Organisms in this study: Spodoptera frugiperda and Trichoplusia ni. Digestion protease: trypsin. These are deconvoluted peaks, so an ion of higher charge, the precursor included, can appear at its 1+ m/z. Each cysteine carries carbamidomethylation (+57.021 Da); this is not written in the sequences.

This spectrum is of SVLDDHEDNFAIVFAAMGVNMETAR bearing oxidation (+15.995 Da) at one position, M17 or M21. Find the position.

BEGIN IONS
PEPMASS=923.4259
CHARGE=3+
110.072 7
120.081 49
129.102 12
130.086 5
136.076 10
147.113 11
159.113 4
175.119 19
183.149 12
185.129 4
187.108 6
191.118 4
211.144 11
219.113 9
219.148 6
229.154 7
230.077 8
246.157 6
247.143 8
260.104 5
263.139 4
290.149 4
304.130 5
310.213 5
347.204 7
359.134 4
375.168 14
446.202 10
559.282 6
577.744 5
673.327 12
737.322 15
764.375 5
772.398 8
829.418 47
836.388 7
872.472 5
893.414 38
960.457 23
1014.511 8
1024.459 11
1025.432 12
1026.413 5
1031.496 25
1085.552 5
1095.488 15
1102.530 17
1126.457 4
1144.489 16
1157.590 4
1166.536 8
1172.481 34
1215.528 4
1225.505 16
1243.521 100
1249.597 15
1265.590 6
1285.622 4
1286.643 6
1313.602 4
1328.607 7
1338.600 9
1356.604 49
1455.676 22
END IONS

The site of modification is M21; the peptide is SVLDDHEDNFAIVFAAMGVNM[+15.9949]ETAR. For y(6) at 737.322, y(7) at 836.388 and y(8) at 893.414, M21 gives a match and placement on M17 gives none.

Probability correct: 99%
Ion assignments:
175.119,y(1)
246.157,y(2)
347.204,y(3)
737.322,y(6)
836.388,y(7)
893.414,y(8)
1024.459,y(9)
1095.488,y(10)
1166.536,y(11)
1313.602,y(12)
187.108,b(2)
1025.432,b(9)
1172.481,b(10)
1243.521,b(11)
1356.604,b(12)
1455.676,b(13)
559.282,y(5)-CH4SO
673.327,y(6)-CH4SO
772.398,y(7)-CH4SO
829.418,y(8)-CH4SO
960.457,y(9)-CH4SO
1031.496,y(10)-CH4SO
1102.530,y(11)-CH4SO
1249.597,y(12)-CH4SO
577.744,b(10)-H2O++
1225.505,b(11)-H2O
1338.600,b(12)-H2O
159.113,a(2)
1144.489,a(10)
1215.528,a(11)
1328.607,a(12)
185.129,internal AI
191.118,internal FA-CO
219.113,internal FA
219.148,internal VF-CO
230.077,internal DN
247.143,internal VF
260.104,internal AMG
290.149,internal FAA
110.072,immonium H
120.081,immonium F